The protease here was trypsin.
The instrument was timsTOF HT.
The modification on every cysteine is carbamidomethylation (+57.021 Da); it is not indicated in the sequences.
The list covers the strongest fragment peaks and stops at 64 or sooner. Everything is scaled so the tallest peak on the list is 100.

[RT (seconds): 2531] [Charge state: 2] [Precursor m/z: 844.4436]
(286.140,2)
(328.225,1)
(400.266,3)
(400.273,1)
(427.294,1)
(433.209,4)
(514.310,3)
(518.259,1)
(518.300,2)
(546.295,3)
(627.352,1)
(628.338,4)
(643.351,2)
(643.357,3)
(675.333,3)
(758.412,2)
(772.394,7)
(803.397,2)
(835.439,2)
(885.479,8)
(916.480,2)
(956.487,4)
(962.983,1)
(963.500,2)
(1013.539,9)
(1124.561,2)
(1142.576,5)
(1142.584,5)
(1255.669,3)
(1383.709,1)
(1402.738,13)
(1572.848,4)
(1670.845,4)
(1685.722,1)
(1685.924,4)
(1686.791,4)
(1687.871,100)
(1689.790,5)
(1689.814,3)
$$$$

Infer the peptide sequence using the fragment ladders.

Precursor at m/z 844.4436 and 2+, hence neutral mass 1686.873 Da.

y ladder, read from the C-terminal end, beginning with water plus a proton (19.018):
y ion 400.266: +381.248 = a gap, left open
y ion 514.310: +114.044 = N
y ion 643.351: +129.041 = E
y ion 772.394: +129.043 = E
y ion 885.479: +113.085 = L/I
y ion 1013.539: +128.060 = Q
y ion 1142.576: +129.037 = E
y ion 1255.669: +113.093 = L/I
y ion 1402.738: +147.069 = F
y ion 1572.848: +170.110 = a mass that would fit A + V, or G + L/I
Intact peptide (MH+) less the final y ion: 115.03 = D

The b series is read from the N-terminus and starts from a proton (1.007):
b ion 286.140: +285.133 = a mass that would fit E + R, or V + W
b ion 433.209: +147.069 = F
b ion 546.295: +113.086 = L/I
b ion 675.333: +129.038 = E
b ion 803.397: +128.064 = Q
b ion 916.480: +113.083 = L/I

Reading, N- to C-terminus: D<gap 170.110>FLEQLEEN<gap 381.248> (unresolved stretches are given as masses). Mass does not tell L from I, so L stands for either.

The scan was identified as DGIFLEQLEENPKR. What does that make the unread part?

170.110: GI, 170.106 by calculation
381.248: PKR, 381.249 by calculation
Whole peptide: calculated 1686.858 Da, measured 1686.873.

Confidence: 0.99
Fragment assignments: y3 400.266, y4 514.310, y5 643.351, y6 772.394, y7 885.479, y8 1013.539, y9 1142.576, y10 1255.669, y10^2+ 628.338, y11 1402.738, y12^2+ 758.412, y13 1572.848, b3 286.140, b4 433.209, b5 546.295, b6 675.333, b7 803.397, b8 916.480, y9-18 1124.561, a5 518.300, p-18^2+ 835.439, p 1687.871, internal FLEQ 518.259